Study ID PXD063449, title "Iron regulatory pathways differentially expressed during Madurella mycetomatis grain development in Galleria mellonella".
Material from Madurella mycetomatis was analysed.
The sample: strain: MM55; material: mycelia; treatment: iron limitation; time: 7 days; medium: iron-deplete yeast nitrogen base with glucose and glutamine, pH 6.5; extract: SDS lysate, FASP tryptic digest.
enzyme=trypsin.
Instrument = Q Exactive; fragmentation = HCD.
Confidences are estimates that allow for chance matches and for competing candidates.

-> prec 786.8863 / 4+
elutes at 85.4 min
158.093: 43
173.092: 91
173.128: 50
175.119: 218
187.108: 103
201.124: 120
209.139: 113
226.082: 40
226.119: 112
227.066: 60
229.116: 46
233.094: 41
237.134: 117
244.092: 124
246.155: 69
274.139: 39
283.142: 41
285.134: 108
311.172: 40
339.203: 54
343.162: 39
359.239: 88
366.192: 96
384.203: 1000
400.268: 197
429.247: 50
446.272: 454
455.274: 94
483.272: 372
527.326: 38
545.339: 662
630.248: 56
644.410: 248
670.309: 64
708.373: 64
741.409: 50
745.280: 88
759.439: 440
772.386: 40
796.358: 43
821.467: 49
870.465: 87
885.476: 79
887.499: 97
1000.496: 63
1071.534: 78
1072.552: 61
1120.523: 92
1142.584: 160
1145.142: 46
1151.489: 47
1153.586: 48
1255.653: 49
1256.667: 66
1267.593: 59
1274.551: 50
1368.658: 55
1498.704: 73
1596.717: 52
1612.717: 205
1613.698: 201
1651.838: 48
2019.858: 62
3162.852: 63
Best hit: VFHVPQISEDVVDHFTEDYQDVVSLAR, fairly high
Molecular formula: C141H210N36O46
Error: -1.2 ppm
Backbone bonds with an ion: 12 of 26
Protein: Major allergen Asp f 2 (MMYC01_208695, A0A175VVR6)
Residues: 71-97
Species: Madurella mycetomatis
Stretches of unproven order: V1-H3, P5-Q6, S8-Y19
Annotated peaks: y(1)-NH3 at 158.093 | int(IS-CO) at 173.128 | y(1) at 175.119 | int(VS) at 187.108 | int(IS) at 201.124 | int(HV-CO) at 209.139 | int(PQ) at 226.119 | int(HV) at 237.134 | int(QD) at 244.092 | y(2) at 246.155 | int(FH) at 285.134 | int(PQI) at 339.203 | int(QDV) at 343.162 | y(3) at 359.239 | b(3)-H2O at 366.192 | b(3) at 384.203 | y(4)-NH3 at 429.247 | y(4) at 446.272 | a(4) at 455.274 | b(4) at 483.272 | y(5)-H2O at 527.326 | y(5) at 545.339 | y(6) at 644.410 | int(PQISED) at 670.309 | b(6) at 708.373 | y(7) at 759.439 | b(7) at 821.467 | y(8)-NH3 at 870.465 | y(8) at 887.499 | b(19)-H2O^2 at 1120.523
Another precursor seems to contribute: TATMQDLVNQIAADIEQDPKR/3 at m/z 786.40, with b(2) at 173.092 | b(3) at 274.139 | y(3) at 400.268 | y(7) at 885.476 | y(10) at 1142.584